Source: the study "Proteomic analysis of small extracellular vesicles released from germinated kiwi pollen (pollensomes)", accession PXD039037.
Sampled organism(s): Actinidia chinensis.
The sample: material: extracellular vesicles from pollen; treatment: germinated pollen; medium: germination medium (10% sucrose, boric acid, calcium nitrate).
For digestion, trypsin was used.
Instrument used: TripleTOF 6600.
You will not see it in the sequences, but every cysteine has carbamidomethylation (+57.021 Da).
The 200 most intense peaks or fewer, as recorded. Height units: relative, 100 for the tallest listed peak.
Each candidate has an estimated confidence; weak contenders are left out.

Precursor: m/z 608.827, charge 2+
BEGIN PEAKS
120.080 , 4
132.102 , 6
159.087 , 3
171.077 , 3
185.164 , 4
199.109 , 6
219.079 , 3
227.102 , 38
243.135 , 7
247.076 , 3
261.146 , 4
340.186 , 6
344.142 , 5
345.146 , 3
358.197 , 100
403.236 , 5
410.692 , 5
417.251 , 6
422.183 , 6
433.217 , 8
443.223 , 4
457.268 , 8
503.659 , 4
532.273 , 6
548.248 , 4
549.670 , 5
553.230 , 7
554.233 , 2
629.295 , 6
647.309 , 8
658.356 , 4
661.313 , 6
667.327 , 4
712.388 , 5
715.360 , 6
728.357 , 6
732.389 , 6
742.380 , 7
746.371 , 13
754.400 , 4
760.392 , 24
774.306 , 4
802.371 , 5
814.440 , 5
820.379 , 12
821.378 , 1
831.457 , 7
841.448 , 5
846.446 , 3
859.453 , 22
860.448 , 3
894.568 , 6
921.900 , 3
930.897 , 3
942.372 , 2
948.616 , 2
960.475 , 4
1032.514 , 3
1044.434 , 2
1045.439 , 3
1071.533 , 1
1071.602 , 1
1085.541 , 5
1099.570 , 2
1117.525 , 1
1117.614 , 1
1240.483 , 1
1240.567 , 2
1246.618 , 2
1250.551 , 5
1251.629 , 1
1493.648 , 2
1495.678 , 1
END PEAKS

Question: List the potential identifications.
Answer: VLDDLGFVPEI
Assignment confidence: 0.99

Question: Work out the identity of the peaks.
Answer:
358.197 y3
227.102 int(PE)
760.392 b7
859.453 b8
457.268 y4
742.380 b7-H2O
243.135 y2-H2O
132.102 y1
199.109 int(PE-CO)
340.186 y3-H2O
417.251 int(LGFV)
841.448 b8-H2O
1085.541 b10
120.080 imm. F
185.164 a2
261.146 y2
443.223 b4
1099.570 y10-H2O

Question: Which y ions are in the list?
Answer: y1, y2, y3 and y4.